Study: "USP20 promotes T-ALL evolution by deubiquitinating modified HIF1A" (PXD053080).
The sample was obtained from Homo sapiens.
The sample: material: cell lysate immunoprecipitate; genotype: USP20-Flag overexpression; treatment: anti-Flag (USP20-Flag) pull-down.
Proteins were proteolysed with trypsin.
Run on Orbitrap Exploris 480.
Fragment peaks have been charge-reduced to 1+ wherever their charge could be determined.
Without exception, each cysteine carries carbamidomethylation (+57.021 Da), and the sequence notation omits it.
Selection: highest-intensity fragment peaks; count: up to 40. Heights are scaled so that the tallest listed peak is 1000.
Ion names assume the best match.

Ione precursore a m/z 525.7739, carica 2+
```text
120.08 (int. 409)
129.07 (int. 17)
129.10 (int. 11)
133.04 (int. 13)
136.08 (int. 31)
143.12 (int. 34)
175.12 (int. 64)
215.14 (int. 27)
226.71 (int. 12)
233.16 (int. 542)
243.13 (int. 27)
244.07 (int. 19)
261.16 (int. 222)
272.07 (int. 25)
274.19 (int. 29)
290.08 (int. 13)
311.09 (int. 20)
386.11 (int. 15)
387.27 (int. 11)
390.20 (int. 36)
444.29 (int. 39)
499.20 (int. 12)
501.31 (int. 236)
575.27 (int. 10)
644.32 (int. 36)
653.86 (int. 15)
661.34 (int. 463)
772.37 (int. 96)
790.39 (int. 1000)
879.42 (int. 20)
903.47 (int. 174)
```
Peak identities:
immonium F: 120.08
immonium C(cam): 133.04
y1: 175.12
int LE-CO: 215.14
a2: 233.16
int LE: 243.13
b2: 261.16
int EC-H2O: 272.07
y2: 274.19
int EC: 290.08
y3: 387.27
b3: 390.20
y4: 444.29
y5: 501.31
y6-NH3: 644.32
y6: 661.34
y7-H2O: 772.37
y7: 790.39
y8: 903.47
Proposed peptide: FLECGGLVR
Est. probability: 0.99
Other candidates: none found
Matched intensity: 94%; Cleavages seen: 8 of 8; Source protein: Ubiquitin carboxyl-terminal hydrolase 20 (USP20, Q9Y2K6); Organism: Homo sapiens; Cleavage: one end was not made by the enzyme